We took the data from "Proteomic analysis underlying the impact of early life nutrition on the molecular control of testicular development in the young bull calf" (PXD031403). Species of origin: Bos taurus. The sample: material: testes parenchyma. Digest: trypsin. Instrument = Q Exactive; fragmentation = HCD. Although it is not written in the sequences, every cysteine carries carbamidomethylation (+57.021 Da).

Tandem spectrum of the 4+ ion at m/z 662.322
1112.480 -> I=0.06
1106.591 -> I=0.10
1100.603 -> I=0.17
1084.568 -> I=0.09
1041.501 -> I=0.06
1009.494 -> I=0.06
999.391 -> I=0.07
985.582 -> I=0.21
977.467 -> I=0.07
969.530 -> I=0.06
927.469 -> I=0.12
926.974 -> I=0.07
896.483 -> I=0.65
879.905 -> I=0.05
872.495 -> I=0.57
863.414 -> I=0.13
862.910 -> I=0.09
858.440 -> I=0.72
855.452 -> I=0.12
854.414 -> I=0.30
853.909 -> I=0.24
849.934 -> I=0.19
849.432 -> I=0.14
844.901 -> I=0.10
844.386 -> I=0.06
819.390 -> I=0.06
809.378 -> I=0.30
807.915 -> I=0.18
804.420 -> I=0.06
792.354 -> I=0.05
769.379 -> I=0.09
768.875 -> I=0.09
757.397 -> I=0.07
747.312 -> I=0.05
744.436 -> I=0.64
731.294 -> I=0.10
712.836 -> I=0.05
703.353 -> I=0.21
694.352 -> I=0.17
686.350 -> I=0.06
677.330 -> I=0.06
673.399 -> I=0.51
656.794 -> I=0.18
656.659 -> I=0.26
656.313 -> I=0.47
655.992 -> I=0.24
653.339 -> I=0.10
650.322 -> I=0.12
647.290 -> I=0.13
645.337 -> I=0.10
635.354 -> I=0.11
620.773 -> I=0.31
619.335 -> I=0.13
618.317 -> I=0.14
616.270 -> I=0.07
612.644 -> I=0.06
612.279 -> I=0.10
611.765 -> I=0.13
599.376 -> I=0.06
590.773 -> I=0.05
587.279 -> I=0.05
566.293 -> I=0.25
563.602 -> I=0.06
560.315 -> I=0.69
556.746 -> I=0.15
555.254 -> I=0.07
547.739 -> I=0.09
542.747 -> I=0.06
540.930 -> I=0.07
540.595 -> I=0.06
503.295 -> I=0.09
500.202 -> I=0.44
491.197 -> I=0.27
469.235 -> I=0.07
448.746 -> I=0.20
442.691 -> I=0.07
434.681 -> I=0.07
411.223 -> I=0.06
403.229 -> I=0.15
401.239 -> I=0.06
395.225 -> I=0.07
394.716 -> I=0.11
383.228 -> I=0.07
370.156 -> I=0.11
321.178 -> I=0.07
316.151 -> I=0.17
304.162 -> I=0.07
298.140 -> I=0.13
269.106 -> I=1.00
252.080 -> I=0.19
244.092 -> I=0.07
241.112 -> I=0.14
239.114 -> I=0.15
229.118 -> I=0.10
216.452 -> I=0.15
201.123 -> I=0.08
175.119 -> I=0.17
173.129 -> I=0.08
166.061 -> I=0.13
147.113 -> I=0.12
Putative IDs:
  LLRFQSSHHPSDMTSLDQYVER | 99%
PTMs: none
Calculated mass: 2645.2656 Da
Explained intensity: 17%
Source protein: Endoplasmin (HSP90B1, Q95M18)
Species: Bos taurus
Labelled peaks: y1 at 175.119; y2 at 304.162; y3 at 403.229; y4 at 566.293; y5 at 694.352; y6 at 809.378; y8 at 1009.494; b8 at 969.530; b9 at 1106.591; b12++ at 703.353; b12+++ at 469.235; b13++ at 768.875; b14++ at 819.390; b15++ at 862.910; y5-NH3 at 677.330; y6-NH3 at 792.354; b15-H2O++ at 853.909; b13++ iso1 at 769.379; b15-H2O++ iso1 at 854.414; b15++ iso1 at 863.414
Another precursor seems to contribute: MHTTFEHDIQALGTQVR, 3+, precursor 661.99. Ions: b2 at 269.106; b3 at 370.156; y4 at 503.295; y5 at 560.315; y6 at 673.399; y7 at 744.436; b6 at 747.312; y8 at 872.495; y9 at 985.582; y10 at 1100.603; b9 at 1112.480